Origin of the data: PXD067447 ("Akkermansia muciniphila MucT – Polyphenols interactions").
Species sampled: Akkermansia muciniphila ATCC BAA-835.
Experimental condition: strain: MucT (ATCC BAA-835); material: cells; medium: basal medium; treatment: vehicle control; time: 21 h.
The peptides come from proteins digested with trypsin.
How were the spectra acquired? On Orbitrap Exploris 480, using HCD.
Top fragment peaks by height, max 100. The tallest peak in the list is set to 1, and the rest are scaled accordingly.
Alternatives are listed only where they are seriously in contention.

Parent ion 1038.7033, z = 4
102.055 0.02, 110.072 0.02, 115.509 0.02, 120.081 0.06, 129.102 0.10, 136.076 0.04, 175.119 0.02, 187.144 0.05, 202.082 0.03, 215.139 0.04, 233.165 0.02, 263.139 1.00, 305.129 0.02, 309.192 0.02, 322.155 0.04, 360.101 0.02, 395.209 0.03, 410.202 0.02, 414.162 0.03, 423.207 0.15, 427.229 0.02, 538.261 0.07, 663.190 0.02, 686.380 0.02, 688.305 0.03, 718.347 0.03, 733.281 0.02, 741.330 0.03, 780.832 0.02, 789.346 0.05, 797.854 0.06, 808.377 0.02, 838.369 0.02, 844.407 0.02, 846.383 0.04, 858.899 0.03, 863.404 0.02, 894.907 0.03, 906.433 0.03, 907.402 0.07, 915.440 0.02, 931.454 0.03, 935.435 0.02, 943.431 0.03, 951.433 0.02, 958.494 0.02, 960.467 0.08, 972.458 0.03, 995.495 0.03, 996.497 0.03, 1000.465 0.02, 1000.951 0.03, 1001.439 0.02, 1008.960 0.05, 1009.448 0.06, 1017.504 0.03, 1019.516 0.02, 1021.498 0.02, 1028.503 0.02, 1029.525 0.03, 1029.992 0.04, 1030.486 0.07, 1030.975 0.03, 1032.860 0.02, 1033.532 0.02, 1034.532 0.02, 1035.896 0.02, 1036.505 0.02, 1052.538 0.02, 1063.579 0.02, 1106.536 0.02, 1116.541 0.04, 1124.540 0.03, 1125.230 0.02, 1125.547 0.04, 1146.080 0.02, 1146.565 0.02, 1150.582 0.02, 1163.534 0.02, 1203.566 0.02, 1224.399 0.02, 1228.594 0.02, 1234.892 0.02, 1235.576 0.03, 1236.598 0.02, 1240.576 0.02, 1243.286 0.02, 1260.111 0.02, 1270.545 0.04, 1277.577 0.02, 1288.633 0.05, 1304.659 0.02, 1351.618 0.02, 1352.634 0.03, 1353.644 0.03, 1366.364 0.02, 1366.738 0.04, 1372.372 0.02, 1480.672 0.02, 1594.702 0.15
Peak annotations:
y_2 263.14
b_2 202.08
b_8 907.40
b_13 1480.67
b_14 1594.70
b_14++ 797.85
b_15++ 846.38
b_16++ 894.91
b_17++ 943.43
b_18++ 1008.96
b_23++ 1277.58
b_14-NH3++ 789.35
DDE internal 360.10
PPTN internal 410.20
PSND internal 414.16
PPPM internal 423.21
PPTNQ internal 538.26
PAQNYN internal 688.31
imm. E 102.06
imm. F 120.08
imm. Y 136.08
Ranking:
* SNNYGQSRPAQNYNPPPMPPTNQPSNDFGDMDDEIPF, 0.90
Mods: none
Elemental formula: C178H255N49O63S2
Mass error: +3.4 ppm
Cleavages seen: 10 of 36
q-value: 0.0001
Stretches of unproven order: S1-N2, N3-R8, P9-Y13, P19-Q23, P24-I35, P36-F37